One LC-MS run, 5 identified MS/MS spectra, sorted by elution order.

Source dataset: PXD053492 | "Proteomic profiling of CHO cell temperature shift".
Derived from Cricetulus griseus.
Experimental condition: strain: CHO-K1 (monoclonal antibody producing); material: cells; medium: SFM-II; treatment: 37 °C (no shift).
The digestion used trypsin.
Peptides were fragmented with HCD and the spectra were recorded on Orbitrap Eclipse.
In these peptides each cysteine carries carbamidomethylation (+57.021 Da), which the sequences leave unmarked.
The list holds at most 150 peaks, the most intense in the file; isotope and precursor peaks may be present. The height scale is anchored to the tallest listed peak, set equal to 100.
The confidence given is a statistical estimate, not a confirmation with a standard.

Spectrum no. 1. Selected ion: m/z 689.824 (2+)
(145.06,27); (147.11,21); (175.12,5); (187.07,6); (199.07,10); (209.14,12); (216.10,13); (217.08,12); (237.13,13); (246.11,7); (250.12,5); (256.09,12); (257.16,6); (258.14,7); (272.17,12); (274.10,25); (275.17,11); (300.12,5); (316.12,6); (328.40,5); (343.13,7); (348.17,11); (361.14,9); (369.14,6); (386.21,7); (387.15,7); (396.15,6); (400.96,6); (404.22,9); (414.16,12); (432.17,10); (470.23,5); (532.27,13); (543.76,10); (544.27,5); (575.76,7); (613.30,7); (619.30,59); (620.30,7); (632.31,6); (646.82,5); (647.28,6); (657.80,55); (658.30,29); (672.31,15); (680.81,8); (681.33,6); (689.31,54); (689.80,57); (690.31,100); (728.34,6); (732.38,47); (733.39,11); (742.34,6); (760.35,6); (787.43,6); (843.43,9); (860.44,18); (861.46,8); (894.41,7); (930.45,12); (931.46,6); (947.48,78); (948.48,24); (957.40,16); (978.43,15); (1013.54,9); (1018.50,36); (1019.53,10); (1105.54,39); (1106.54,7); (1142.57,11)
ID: SGESASQLSQEQK
Probability correct: 99%
Neutral mass: 1377.633 Da
Ion assignments:
mz,ion
947.48,y8
619.30,y5
732.38,y6
1105.54,y10
145.06,b2
274.10,b3
948.48,y8 isotope
147.11,y1
860.44,y7
216.10,internal-SQ
532.27,y4
930.45,y8-NH3
217.08,internal-ES
256.09,b3-H2O
414.16,b5-H2O
275.17,y2
733.39,y6 isotope
432.17,b5
199.07,internal-ES-H2O
361.14,b4
404.22,y3
258.14,y2-NH3
386.21,y3-H2O
343.13,b4-H2O
246.11,a3
1106.54,y10 isotope
742.34,b8-H2O
760.35,b8
257.16,y2-H2O
187.07,internal-GE

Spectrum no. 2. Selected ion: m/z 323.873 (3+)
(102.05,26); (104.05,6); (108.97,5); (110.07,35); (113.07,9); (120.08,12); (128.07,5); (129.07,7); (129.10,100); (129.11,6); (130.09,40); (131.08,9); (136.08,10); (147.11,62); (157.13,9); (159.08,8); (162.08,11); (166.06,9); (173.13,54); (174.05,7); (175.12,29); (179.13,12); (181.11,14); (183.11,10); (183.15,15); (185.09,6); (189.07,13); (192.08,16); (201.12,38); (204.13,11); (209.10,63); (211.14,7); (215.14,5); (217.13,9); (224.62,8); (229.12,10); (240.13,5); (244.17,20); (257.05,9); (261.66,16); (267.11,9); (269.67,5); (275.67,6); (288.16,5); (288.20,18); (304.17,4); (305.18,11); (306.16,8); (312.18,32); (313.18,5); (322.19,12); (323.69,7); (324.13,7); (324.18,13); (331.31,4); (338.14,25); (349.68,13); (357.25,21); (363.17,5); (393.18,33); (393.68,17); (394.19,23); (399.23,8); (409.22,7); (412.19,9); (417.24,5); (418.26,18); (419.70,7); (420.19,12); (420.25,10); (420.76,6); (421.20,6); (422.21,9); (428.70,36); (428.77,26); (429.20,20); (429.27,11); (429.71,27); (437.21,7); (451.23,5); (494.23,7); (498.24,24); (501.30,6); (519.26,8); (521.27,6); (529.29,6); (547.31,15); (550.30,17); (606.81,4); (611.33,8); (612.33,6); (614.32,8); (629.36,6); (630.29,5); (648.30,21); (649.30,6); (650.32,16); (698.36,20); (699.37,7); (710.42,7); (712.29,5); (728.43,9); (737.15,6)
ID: IKVQGSPLK
Probability correct: 90%
Neutral mass: 968.597 Da
Ion assignments:
mz,ion
129.10,y1-H2O
147.11,y1
130.09,y1-NH3
428.77,y8 2+
357.25,y3
179.13,y3 2+
429.27,y8 2+ isotope
420.25,y8-NH3 2+
728.43,y7
710.42,b7
629.36,y6
501.30,y5

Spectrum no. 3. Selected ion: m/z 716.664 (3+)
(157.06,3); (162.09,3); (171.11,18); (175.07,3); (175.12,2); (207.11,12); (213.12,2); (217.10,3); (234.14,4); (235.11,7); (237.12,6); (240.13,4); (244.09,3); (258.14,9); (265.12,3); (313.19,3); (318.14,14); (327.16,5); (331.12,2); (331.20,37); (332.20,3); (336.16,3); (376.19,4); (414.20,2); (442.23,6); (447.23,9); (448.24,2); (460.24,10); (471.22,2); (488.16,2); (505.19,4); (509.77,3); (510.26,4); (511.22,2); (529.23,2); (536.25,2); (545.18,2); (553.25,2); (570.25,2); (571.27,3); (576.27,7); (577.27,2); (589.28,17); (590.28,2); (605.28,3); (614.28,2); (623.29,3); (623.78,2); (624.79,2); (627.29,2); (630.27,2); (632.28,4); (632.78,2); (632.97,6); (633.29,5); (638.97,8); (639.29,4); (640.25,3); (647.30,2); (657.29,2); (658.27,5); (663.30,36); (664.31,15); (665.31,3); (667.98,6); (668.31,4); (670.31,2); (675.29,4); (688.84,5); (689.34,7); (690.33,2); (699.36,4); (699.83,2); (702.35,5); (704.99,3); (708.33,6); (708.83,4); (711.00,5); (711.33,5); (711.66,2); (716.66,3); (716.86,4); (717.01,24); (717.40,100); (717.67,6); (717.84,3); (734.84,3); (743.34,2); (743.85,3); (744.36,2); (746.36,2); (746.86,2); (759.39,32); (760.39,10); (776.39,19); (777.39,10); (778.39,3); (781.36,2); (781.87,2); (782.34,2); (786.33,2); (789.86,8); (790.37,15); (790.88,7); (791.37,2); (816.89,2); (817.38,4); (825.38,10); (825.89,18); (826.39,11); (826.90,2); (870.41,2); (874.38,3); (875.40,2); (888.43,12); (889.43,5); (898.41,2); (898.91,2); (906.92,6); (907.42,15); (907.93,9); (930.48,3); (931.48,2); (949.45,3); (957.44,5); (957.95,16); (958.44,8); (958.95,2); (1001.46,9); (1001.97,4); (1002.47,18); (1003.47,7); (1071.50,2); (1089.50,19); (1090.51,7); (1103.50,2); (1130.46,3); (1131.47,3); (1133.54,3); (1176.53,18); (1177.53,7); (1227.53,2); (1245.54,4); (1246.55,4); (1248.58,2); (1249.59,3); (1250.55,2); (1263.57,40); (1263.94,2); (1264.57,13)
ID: FSTYASDKDDNKLSEASGGR
Probability correct: 99%
Neutral mass: 2146.970 Da
Ion assignments:
mz,ion
663.30,y7
776.39,y8
825.89,y16 2+ isotope
664.31,y7 isotope
790.37,y15 2+ isotope
318.14,b3-H2O
207.11,a2
826.39,y16 2+ 2nd isotope
777.39,y8 isotope
825.38,y16 2+
447.23,y5
789.86,y15 2+
235.11,b2
576.27,y6
689.34,y13 2+ isotope
906.92,y17 2+
957.44,y18 2+
688.84,y13 2+
711.00,precursor-NH3 3+
711.33,precursor-NH3 3+ isotope
639.29,b6-H2O
376.19,y4
817.38,y16-NH3 2+ isotope
1131.47,b10 isotope
509.77,y10 2+
1130.46,b10
217.10,b2-H2O
1249.59,y12 isotope
665.31,y7 2nd isotope
1133.54,y11
716.66,precursor 3+
743.85,b13 2+ isotope
778.39,y8 2nd isotope
336.16,b3
734.84,b13-NH3 2+
826.90,y16 2+ 3rd isotope
746.86,y14 2+ isotope
746.36,y14 2+
175.12,y1
816.89,y16-NH3 2+
577.27,y6 isotope
711.66,precursor-NH3 3+ 2nd isotope
448.24,y5 isotope
570.25,b5
1248.58,y12
624.79,y12 2+
898.91,y17-NH3 2+ isotope
743.34,b13 2+
657.29,b6
781.36,y15-NH3 2+
898.41,y17-NH3 2+

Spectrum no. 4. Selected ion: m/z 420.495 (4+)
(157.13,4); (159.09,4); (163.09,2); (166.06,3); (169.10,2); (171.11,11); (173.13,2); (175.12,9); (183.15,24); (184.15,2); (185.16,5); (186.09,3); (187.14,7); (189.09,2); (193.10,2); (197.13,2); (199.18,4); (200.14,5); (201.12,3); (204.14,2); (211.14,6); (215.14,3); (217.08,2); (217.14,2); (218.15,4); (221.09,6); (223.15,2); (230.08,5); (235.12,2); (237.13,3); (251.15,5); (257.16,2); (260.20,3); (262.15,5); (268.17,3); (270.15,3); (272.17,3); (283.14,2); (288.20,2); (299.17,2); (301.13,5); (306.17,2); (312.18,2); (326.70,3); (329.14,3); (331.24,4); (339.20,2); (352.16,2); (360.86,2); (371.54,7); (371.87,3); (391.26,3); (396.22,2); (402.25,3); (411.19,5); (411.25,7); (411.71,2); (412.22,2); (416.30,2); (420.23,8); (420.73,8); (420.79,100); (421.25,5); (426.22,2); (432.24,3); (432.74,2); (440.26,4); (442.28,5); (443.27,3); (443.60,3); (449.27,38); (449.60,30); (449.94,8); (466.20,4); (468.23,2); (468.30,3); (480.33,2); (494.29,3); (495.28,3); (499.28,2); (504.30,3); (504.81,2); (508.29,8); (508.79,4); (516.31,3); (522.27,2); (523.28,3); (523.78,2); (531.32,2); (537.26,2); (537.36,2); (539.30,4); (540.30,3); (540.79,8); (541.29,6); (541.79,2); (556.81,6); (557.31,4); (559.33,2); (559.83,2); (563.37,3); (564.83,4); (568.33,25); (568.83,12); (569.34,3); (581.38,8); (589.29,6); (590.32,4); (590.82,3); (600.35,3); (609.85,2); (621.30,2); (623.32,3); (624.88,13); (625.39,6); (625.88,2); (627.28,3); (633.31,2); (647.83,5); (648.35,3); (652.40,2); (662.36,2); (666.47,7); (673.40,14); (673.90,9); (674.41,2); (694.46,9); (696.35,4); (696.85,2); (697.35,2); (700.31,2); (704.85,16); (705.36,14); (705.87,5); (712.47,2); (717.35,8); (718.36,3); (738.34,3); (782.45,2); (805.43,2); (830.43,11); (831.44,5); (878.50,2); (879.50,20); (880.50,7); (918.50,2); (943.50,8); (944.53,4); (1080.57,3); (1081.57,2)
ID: YGIPIGAKPTNVHLAK
Probability correct: 99%
Neutral mass: 1677.951 Da
Ion assignments:
mz,ion
449.27,b9 2+
568.33,y11 2+
879.50,y8
673.40,y13 2+
624.88,y12 2+
568.83,y11 2+ isotope
673.90,y13 2+ isotope
880.50,y8 isotope
221.09,b2
556.81,b11 2+
200.14,y2-H2O
440.26,y8 2+
331.24,y3
218.15,y2
557.31,b11 2+ isotope
201.12,y2-NH3
268.17,internal-GIP
569.34,y11 2+ 2nd isotope
504.30,y9 2+
468.30,y4
782.45,y7
193.10,a2
559.33,y11-H2O 2+
339.20,internal-PIGA
257.16,internal-GAK
674.41,y13 2+ 2nd isotope
662.36,internal-PTNVHL
Likely also present: VAVNDVHLLQYNHR/4 at m/z 420.22, with b2 171.11, y1 175.12, y2 312.18, y3 426.22, y4 589.29, y5 717.35, y6 830.43, y7 943.50, y8 1080.57

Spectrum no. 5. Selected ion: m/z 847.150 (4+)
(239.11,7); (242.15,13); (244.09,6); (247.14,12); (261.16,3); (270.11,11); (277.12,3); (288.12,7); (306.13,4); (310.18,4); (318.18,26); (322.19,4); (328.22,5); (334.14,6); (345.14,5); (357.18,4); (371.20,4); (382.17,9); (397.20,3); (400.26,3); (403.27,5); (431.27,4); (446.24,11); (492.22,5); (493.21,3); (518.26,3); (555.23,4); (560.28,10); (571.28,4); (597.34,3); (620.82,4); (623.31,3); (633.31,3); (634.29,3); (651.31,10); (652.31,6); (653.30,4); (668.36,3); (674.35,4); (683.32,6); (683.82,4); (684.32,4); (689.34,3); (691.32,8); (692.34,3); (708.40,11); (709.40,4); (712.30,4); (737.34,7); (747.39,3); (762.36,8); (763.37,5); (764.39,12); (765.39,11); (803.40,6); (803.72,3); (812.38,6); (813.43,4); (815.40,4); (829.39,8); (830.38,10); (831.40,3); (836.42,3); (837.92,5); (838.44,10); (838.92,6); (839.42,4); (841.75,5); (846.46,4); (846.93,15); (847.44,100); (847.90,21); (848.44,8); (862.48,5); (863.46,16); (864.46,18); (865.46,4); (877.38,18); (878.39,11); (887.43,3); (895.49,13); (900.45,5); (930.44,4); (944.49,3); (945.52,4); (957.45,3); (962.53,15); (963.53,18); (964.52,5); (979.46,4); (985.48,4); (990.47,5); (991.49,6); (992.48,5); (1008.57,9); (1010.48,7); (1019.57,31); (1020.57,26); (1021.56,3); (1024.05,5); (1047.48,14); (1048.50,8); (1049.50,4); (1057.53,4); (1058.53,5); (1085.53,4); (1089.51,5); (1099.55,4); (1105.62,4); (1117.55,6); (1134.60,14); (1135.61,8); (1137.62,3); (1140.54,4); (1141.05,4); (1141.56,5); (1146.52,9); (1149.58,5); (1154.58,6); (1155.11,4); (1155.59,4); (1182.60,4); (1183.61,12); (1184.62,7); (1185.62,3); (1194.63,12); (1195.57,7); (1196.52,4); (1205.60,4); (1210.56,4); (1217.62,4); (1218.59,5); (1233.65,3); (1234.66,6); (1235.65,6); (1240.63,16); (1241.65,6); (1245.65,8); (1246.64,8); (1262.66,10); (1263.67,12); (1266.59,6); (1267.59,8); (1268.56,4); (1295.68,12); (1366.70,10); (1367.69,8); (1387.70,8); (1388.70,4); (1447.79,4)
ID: LQEESDLELAKETFGVNNTGYGIDAMNPSSR
Probability correct: 90%
Neutral mass: 3384.571 Da
Ion assignments:
mz,ion
877.38,y8
1047.48,y10
242.15,b2
446.24,y4
878.39,y8 isotope
560.28,y5
762.36,y7
1367.69,b12-H2O
691.32,y6
1267.59,y12
990.47,y9
1058.53,b9 isotope
1210.56,y11
1057.53,b9
815.40,b7
371.20,b3
634.29,y12 2+
Likely also present: TILATGELGSLTNIYK/2 at m/z 847.47, with y2 310.18, b3 328.22, y8 895.49, y9 1008.57, y10 1137.62, y12 1295.68